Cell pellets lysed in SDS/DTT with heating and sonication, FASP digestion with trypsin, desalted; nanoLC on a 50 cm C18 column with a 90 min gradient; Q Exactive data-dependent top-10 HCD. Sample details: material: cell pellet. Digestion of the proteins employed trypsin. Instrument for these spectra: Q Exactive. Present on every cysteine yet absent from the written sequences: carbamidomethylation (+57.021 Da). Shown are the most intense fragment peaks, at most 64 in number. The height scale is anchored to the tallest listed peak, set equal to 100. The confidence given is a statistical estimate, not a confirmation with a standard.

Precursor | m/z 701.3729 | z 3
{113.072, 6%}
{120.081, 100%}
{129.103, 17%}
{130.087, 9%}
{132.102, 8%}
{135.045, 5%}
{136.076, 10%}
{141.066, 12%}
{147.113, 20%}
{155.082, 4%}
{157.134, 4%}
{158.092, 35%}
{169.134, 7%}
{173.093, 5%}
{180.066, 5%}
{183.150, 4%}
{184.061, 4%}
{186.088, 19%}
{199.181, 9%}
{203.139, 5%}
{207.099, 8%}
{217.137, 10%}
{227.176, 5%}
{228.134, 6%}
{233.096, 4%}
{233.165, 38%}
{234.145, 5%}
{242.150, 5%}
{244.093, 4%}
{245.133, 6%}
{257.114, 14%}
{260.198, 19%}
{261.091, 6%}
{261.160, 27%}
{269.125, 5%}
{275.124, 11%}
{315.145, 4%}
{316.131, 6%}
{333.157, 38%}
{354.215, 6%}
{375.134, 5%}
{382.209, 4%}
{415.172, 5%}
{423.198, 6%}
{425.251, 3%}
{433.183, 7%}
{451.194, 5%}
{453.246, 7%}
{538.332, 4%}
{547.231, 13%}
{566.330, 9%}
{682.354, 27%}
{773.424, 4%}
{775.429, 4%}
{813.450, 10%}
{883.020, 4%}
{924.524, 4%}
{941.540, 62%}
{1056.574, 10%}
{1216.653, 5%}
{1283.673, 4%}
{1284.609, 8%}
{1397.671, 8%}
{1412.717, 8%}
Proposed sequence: NAFIIMENLDPARLEDLK (0.90)
PTMs: none
Elemental formula: C93H152N24O29S
Calculated mass: 2101.0878 Da
From protein: B3/B4 tRNA-binding domain-containing protein (HMPREF9195_01531, A0AA87TEJ6)
Residues: 185-202
Residues whose order the peaks leave open: N1-A2, I4-M6, N8-L9, P11-D16
Peak identities:
120.081,F immonium
129.103,y1-H2O
130.087,y1-NH3
147.113,y1
158.092,a2
186.088,b2
199.181,II-CO internal
217.137,IM-CO internal
227.176,II internal
228.134,NL internal
233.096,ME-CO internal
233.165,FI-CO internal
244.093,EN internal
245.133,IM internal
260.198,y2
261.091,ME internal
261.160,FI internal
315.145,b3-H2O
316.131,b3-NH3
333.157,b3
375.134,MEN internal
682.354,PARLED internal
924.524,y8-NH3
941.540,y8
1056.574,y9
1283.673,y11
1412.717,y12